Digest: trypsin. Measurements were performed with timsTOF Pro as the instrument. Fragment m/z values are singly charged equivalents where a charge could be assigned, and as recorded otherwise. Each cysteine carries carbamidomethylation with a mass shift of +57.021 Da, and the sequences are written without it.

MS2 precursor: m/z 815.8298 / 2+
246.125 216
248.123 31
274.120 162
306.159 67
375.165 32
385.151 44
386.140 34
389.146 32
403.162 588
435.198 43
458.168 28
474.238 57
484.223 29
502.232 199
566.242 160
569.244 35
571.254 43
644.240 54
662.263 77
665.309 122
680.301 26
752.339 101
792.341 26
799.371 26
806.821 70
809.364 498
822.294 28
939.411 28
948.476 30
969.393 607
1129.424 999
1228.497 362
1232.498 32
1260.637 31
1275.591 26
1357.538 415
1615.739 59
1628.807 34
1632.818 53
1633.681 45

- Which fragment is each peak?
  y2: 306.159
y3: 435.198
y4: 566.242
y5: 665.309
y6: 752.339
y7: 809.364
y8: 969.393
y9: 1129.424
y10: 1228.497
y11: 1357.538
b2: 274.120
b3: 403.162
b4: 502.232
b5: 662.263
b6: 822.294
y7-NH3: 792.341
b3-H2O: 385.151
b4-H2O: 484.223
a2: 246.125
a3: 375.165
a4: 474.238
precursor-H2O(2+): 806.821
internal EVC: 389.146

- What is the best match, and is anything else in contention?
  CIEVCCGSVMEMR
ID confidence: secure

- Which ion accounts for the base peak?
  Ion y9 is the peak at m/z 1129.424: the last 9 residues (CCGSVMEMR), charge 1+.

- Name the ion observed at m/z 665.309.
  m/z 665.309 corresponds to y5, i.e. the last 5 residues (VMEMR), charge 1+.

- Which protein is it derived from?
  Sodium/potassium-transporting ATPase subunit alpha-1 (Atp1a1, Q8VDN2), residues 459 to 471.

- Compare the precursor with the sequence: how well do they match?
  The computed m/z is 815.8294; the error is therefore +0.5 ppm.